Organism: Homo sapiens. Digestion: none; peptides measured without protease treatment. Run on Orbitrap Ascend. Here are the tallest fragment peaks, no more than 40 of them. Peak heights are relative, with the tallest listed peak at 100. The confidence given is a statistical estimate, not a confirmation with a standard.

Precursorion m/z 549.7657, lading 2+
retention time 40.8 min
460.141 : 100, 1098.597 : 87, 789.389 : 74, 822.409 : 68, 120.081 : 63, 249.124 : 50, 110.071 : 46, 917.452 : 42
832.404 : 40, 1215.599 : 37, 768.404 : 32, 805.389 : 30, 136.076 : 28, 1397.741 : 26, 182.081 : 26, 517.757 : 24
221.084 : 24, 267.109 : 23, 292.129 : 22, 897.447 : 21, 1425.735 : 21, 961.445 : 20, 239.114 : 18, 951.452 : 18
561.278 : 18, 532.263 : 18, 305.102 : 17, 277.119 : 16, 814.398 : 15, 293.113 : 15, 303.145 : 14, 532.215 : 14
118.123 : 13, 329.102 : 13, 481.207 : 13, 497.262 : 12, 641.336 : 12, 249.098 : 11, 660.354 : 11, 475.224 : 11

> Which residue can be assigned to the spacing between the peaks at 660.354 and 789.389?
Observed difference: 129.035. Matching residue: glutamate (E). Residue mass: 129.043.

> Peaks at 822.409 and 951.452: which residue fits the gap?
With a residue mass of 129.043, glutamate (E) matches the gap of 129.043.

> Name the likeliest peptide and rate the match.
* FEQRVEQY	0.99

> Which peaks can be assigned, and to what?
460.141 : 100 ?, 1098.597 : 87 ?, 789.389 : 74 b6, 822.409 : 68 y6, 120.081 : 63 immonium F, 249.124 : 50 a2, 110.071 : 46 ?, 917.452 : 42 b7
832.404 : 40 ?, 1215.599 : 37 ?, 768.404 : 32 ?, 805.389 : 30 y6-NH3, 136.076 : 28 immonium Y, 1397.741 : 26 ?, 182.081 : 26 y1, 517.757 : 24 ?
221.084 : 24 ?, 267.109 : 23 ?, 292.129 : 22 y2-H2O, 897.447 : 21 ?, 1425.735 : 21 ?, 961.445 : 20 ?, 239.114 : 18 ?, 951.452 : 18 y7
561.278 : 18 b4, 532.263 : 18 ?, 305.102 : 17 ?, 277.119 : 16 b2, 814.398 : 15 ?, 293.113 : 15 y2-NH3, 303.145 : 14 ?, 532.215 : 14 ?
118.123 : 13 ?, 329.102 : 13 ?, 481.207 : 13 ?, 497.262 : 12 ?, 641.336 : 12 ?, 249.098 : 11 ?, 660.354 : 11 b5, 475.224 : 11 ?